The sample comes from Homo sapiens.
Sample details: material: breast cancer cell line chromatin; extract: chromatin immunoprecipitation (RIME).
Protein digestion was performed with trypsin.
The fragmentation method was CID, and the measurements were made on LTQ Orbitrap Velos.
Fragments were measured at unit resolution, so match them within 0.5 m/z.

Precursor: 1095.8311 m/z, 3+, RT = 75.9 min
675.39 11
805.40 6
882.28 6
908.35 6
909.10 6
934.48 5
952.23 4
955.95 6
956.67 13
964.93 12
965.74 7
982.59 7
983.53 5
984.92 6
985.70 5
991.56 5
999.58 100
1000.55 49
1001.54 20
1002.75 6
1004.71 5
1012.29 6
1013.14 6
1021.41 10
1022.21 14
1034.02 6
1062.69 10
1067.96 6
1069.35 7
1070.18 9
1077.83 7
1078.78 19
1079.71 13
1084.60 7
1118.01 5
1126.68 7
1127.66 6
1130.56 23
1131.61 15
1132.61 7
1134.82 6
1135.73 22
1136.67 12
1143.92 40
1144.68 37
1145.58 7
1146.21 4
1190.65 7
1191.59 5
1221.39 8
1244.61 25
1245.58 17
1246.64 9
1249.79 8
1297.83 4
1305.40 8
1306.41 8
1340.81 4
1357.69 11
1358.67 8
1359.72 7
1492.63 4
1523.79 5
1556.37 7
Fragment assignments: 999.58 = y8, 1000.55 = y8 13C, 1143.92 = b19^2+, 1244.61 = y10, 1130.56 = y9, 1078.78 = b18^2+, 1245.58 = y10 13C, 1131.61 = y9 13C, 964.93 = b16^2+, 675.39 = y5, 1357.69 = y11, 1021.41 = b17^2+, 1306.41 = b22^2+, 1249.79 = b21^2+, 1556.37 = b26^2+, 1190.65 = b10, 805.40 = b7, 1191.59 = b10 13C, 1523.79 = b13, 934.48 = b8
Best match: ADN(deam)NFNKEQQN(deam)AFYEILNMPNLNEEQR
Confidence: 0.20
Also possible: ADN(deam)NFNKEQQ(deam)NAFYEILNMPNLNEEQR (0.20); ADN(deam)NFNKEQ(deam)QNAFYEILNMPNLNEEQR (0.10); ADNN(deam)FNKEQQN(deam)AFYEILNMPNLNEEQR (0.10); something else (0.40)
Too few site-determining ions to place the modification firmly.